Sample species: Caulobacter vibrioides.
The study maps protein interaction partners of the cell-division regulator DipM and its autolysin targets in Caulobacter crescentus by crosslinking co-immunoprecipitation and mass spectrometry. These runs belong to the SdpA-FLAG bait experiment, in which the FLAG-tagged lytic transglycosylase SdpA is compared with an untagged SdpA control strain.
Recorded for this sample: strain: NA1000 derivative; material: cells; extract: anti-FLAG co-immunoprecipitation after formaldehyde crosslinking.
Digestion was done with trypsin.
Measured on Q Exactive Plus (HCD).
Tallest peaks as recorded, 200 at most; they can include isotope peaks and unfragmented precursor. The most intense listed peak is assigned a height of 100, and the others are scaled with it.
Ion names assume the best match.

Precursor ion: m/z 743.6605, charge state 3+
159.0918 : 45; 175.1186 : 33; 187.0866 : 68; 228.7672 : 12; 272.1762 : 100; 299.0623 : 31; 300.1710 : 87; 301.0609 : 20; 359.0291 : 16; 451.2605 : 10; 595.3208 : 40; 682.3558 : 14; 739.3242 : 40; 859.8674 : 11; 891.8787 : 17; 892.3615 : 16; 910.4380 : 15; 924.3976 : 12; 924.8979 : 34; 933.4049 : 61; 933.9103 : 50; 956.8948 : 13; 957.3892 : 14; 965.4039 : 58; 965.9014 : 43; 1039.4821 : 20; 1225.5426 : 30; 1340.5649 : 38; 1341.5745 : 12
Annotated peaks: 175.1186 -> y1 | 451.2605 -> y3 | 595.3208 -> y5 | 682.3558 -> y6 | 910.4380 -> y8 | 1039.4821 -> y9 | 1225.5426 -> y11 | 1340.5649 -> y12 | 739.3242 -> y13++ | 891.8787 -> y16++ | 965.4039 -> y17++ | 300.1710 -> b2 | 859.8674 -> y16-CH4SO++ | 933.4049 -> y17-CH4SO++ | 956.8948 -> y17-NH3++ | 272.1762 -> a2 | 159.0918 -> immonium W | 933.9103 -> y17-CH4SO++ isotope | 957.3892 -> y17-NH3++ isotope | 965.9014 -> y17++ isotope | 1341.5745 -> y12 isotope
First choice: LWFGTM[Oxidation]HDGEENNSGSLYR [0.99]
Mods: oxidation on M6; Error: +0.2 ppm; Bonds covered: 11 of 18; Taxon: Caulobacter vibrioides; Observed mass: 2227.960 Da; Residues the ladder does not order: L1-W2, G4-M6, G9-E10, G15-S16, L17-Y18